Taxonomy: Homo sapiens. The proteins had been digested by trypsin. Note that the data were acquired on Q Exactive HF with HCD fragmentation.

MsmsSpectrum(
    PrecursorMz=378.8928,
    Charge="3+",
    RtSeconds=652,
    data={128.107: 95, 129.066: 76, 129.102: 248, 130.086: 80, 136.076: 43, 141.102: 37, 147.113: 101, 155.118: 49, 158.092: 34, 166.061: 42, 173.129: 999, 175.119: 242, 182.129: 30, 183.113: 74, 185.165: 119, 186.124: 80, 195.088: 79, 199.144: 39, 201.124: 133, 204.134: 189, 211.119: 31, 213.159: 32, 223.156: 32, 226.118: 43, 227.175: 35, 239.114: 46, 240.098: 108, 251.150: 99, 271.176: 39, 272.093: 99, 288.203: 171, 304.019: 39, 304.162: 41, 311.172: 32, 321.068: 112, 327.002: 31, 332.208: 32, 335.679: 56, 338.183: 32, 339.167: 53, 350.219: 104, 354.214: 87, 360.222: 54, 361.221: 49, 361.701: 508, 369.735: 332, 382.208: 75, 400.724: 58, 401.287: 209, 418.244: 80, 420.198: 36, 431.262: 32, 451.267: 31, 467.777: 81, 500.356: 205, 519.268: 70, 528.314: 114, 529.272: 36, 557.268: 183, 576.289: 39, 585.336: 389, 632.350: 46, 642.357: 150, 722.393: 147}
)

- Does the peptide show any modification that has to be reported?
  None.

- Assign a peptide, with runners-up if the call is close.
  TVVLHGPAGVGK
Probability correct: 0.99

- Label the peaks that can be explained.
  129.066 (int. AG), 129.102 (y1-H2O), 130.086 (y1-NH3), 147.113 (y1), 173.129 (a2), 183.113 (b2-H2O), 185.165 (int. VL-CO), 186.124 (y2-H2O), 195.088 (int. HG), 199.144 (int. VV), 201.124 (b2), 204.134 (y2), 213.159 (int. VL), 223.156 (int. LH-CO), 226.118 (int. GPA), 251.150 (int. LH), 350.219 (int. VLH), 360.222 (y4), 361.701 (y8^2), 382.208 (int. PAGVG), 418.244 (y9^2), 431.262 (y5), 467.777 (y10^2), 528.314 (y6), 585.336 (y7), 722.393 (y8)

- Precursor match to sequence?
  Since the calculated m/z is 378.8925, the error works out to +0.8 ppm.

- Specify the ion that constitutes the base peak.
  m/z 173.129 corresponds to a2, i.e. the first 2 residues (TV), charge 1+, minus CO.